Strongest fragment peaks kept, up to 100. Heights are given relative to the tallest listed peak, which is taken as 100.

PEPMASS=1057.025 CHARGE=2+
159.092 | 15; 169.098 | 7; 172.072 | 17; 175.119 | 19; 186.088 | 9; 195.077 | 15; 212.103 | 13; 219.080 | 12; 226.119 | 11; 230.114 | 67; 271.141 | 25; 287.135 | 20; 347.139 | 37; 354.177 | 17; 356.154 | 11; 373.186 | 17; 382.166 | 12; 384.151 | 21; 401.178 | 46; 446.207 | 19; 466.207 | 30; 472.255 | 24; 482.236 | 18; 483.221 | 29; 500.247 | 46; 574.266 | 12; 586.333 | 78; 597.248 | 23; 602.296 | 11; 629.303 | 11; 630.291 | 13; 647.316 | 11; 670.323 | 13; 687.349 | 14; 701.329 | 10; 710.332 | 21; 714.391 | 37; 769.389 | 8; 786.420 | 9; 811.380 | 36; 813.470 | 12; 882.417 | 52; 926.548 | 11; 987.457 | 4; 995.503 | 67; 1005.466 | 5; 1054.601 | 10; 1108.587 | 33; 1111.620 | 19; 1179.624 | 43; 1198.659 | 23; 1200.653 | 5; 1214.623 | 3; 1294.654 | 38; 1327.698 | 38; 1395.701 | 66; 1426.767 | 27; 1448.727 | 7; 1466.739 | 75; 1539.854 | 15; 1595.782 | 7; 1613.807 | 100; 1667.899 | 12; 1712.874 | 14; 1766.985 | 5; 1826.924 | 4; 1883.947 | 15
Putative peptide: TQGNVFATDAILATLMSCTR (confidence 99%)
Chemical formula: C89H149N25O30S2
Explained intensity: 68%
Cleavages seen: 16 of 19
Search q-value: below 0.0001
Organism: Mus musculus
Order taken from the database: T1-Q2, S17-T19
Peak identities: {"1613.807": "y15", "1466.739": "y14", "995.503": "y9", "230.114": "b2", "1395.701": "y13", "882.417": "y8", "401.178": "b4", "500.247": "b5", "1179.624": "y11", "1294.654": "y12", "811.380": "y7", "1108.587": "y10", "466.207": "y4", "483.221": "b5-NH3", "271.141": "int GNV", "472.255": "a5", "597.248": "y5", "710.332": "y6", "384.151": "b4-NH3", "287.135": "b3", "175.119": "y1", "482.236": "b5-H2O", "172.072": "int GN", "373.186": "a4", "1883.947": "y18", "1712.874": "y16", "630.291": "b6-NH3", "212.103": "b2-H2O", "219.080": "int MS", "629.303": "b6-H2O", "647.316": "b6", "701.329": "b7-NH3", "186.088": "int QG", "1448.727": "y14-H2O", "1595.782": "y15-H2O", "1005.466": "b10", "1826.924": "y17", "987.457": "b10-H2O"}

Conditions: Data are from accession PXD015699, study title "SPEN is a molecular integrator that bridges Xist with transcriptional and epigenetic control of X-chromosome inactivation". The sample is from Mus musculus. Sample conditions: material: nuclear extract; extract: GFP-trap immunoprecipitate. Digestion protease: trypsin. The measurements used Q Exactive HF-X as the mass spectrometer and HCD for fragmentation.